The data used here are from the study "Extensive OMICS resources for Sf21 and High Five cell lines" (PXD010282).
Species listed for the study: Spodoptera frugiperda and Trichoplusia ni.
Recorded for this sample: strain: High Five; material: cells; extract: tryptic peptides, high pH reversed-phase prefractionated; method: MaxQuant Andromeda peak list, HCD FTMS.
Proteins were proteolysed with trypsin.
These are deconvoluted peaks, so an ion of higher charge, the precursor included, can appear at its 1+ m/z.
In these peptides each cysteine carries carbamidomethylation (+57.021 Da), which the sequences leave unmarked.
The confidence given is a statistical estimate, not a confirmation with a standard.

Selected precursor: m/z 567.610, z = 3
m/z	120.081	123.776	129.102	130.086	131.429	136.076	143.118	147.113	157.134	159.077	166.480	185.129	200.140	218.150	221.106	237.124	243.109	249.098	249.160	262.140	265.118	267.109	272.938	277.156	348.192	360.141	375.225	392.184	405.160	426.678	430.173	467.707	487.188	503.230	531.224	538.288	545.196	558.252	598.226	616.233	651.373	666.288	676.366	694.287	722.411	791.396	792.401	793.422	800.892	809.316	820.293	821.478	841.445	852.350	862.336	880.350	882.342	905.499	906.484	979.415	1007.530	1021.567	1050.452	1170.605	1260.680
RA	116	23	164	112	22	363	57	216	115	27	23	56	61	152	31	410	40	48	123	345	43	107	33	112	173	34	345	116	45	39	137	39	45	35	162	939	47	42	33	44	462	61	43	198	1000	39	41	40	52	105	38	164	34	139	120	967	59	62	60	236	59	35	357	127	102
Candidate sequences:
1) TYEHYN[Deamidated]AVAIYLDK | 0.99
PTMs: deamidation on N6
Elemental formula: C79H113N17O25
Monoisotopic mass: 1699.8094 Da
Intensity explained: 84%
Stretches of unproven order: T1-Y2, E3-H4
Ion assignments: 722.411: y6; 880.350: b7; 538.288: y4; 651.373: y5; 237.124: a2; 136.076: Y immonium; 1050.452: b9; 375.225: y3; 262.140: y2; 979.415: b8; 147.113: y1; 694.287: b5; 348.192: internal AIY; 821.478: y7; 129.102: y1-H2O; 531.224: b4; 852.350: a7; 430.173: internal YEH; 1170.605: y10; 249.160: internal IY-CO; 862.336: b7-H2O; 392.184: internal YLD; 157.134: internal AI-CO; 277.156: internal IY; 130.086: y1-NH3; 267.109: internal EH; 809.316: b6; 666.288: a5; 185.129: internal AI; 249.098: internal EH-H2O; 545.196: internal EHYN[Deamidated]; 405.160: b6++; 265.118: b2; 503.230: a4